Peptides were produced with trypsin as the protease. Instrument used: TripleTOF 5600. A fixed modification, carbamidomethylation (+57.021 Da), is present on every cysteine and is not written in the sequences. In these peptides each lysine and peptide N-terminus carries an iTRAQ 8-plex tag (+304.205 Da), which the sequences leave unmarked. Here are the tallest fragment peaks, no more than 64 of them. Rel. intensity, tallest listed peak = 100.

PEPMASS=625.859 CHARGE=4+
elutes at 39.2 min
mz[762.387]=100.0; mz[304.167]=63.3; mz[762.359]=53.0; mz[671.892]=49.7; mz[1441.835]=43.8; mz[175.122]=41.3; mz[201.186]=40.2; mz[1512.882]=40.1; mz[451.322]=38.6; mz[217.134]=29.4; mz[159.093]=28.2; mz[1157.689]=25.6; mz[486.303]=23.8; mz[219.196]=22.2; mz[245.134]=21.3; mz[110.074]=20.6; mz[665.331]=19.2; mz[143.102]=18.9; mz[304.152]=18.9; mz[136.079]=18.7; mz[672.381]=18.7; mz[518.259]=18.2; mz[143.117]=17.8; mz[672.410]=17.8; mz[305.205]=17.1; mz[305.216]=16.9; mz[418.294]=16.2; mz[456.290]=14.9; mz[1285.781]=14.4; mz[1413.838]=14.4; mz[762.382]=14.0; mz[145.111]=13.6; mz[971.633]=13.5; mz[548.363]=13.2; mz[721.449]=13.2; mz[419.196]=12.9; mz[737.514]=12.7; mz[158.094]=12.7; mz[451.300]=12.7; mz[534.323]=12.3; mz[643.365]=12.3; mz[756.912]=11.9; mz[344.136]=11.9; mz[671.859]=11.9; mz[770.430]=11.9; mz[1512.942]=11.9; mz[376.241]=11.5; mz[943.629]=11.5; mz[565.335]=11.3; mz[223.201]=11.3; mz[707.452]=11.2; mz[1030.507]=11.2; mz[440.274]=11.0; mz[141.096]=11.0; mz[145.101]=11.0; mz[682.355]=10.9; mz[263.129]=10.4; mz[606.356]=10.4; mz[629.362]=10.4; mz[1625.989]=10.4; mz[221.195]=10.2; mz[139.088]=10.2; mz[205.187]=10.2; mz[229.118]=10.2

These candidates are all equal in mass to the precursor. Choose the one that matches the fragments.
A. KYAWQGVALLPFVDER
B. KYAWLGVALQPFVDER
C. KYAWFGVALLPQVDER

Candidate A: KYAWQGVALLPFVDER.

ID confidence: secure
Fragment annotation: 304.17 y2; 671.89 b6^2; 1441.84 b7; 175.12 y1; 1512.88 b8; 159.09 immonium W; 1157.69 b4; 486.30 b3^2; 665.33 y5; 672.38 y12^2; 518.26 y4; 305.22 whole tag; 762.38 y6; 419.20 y3; 737.51 b1; 158.09 y1-NH3; 943.63 a3; 1625.99 b9